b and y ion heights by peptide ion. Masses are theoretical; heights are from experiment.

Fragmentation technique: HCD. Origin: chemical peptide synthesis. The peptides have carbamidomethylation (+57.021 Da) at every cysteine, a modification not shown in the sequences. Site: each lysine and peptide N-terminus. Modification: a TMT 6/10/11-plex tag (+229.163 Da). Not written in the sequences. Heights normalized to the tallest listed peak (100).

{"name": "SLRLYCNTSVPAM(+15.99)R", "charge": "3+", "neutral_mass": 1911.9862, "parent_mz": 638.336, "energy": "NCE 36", "Mz": [175.1190,245.6257,293.6974,317.2022,350.2394,430.2863,431.7710,490.2442,511.7864,568.8078,589.3126,619.3317,662.8477,676.3447,712.3819,760.9083,777.3923,796.4268,869.9445,891.4353,1022.5654,1136.6084,1237.6560,1324.6881,1423.7565], "ab": [60,4,16,4,2,5,5,16,7,14,5,25,100,7,89,9,5,31,3,3,2,2,3,9,15], "annotation": ["y1","y4 2+","b3 2+","b1","b4 2+","b2","b5 2+","y4","b6 2+","b7 2+","y5","b8 2+","b9 2+","y6","b10 2+","b11 2+","y7","b12 2+","b13 2+","y8","b6","b7","b8","b9","b10"]}

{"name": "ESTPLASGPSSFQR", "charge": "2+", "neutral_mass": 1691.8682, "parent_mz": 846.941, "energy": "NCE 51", "Mz": [175.1190,303.1775,359.2128,433.2118,446.2448,450.2459,537.2780,547.2925,624.3100,644.3453,721.3628,757.4293,778.3842,828.4664,865.4163,915.4985,972.5200], "ab": [67,8,100,4,62,6,4,77,3,4,4,24,4,8,3,4,2], "annotation": ["y1","y2","b1","y8 2+","b2","y3","y4","b3","y5","b4","y6","b5","y7","b6","y8","b7","b8"]}

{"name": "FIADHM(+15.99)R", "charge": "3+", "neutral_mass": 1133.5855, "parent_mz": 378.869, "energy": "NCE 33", "Mz": [175.1190,230.1103,287.6237,322.1544,323.1423,377.2386,379.6843,407.2265,459.2133,490.3227,561.3598,574.2402,645.2773,676.3867,758.3614], "ab": [22,13,4,10,2,100,1,10,9,77,26,6,4,54,2], "annotation": ["y1","y3 2+","y4 2+","y2","y5 2+","b1","y6 2+","b5 2+","y3","b2","b3","y4","y5","b4","y6"]}